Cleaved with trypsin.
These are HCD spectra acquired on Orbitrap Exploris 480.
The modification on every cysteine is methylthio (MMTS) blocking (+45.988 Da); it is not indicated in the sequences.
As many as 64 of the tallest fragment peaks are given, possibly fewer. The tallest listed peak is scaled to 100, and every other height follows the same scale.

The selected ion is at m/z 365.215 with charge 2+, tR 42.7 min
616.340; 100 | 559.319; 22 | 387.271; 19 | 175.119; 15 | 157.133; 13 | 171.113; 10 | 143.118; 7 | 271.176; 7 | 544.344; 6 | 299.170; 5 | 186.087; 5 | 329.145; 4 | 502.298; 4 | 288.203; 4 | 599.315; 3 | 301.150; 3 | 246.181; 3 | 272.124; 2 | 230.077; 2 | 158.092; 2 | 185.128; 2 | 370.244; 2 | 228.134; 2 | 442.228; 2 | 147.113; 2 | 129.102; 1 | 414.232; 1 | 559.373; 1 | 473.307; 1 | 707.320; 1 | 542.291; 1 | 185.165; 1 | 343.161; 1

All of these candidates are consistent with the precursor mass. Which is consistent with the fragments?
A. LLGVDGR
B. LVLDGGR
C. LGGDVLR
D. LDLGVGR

Which one? C, LGGDVLR. Count the b and y ions that match: 2 for A, 2 for B, 10 for C and 2 for D.

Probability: 0.99
Annotated peaks: [(175.119, "y1"), (288.203, "y2"), (387.271, "y3"), (502.298, "y4"), (559.319, "y5"), (616.340, "y6"), (171.113, "b2"), (228.134, "b3"), (343.161, "b4"), (442.228, "b5"), (158.092, "y1-NH3"), (271.176, "y2-NH3"), (370.244, "y3-NH3"), (542.291, "y5-NH3"), (599.315, "y6-NH3"), (143.118, "a2"), (414.232, "a5"), (230.077, "GGD internal"), (272.124, "GDV internal"), (329.145, "GGDV internal")]